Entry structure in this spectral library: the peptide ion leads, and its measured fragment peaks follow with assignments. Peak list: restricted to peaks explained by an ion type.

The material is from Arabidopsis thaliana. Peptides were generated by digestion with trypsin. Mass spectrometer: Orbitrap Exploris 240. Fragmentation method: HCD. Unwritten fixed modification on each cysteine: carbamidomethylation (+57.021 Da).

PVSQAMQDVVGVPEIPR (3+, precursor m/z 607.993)
<peaks>
pico 169.134 intens. 170 <a2+>
pico 175.119 intens. 326 <y1+>
pico 197.130 intens. 121 <b2+>
pico 255.144 intens. 160 <y2-NH3+>
pico 272.174 intens. 110 <y2+>
pico 306.180 intens. 401 <y5++>
pico 385.257 intens. 183 <y3+>
pico 483.256 intens. 222 <b5+>
pico 611.354 intens. 999 <y5+>
pico 614.302 intens. 120 <b6+>
pico 767.444 intens. 429 <y7+>
pico 857.387 intens. 356 <b8+>
pico 866.515 intens. 265 <y8+>
pico 956.461 intens. 106 <b9+>
pico 957.461 intens. 128 <b9+ 13C>
</peaks>
Conf.: high, 99%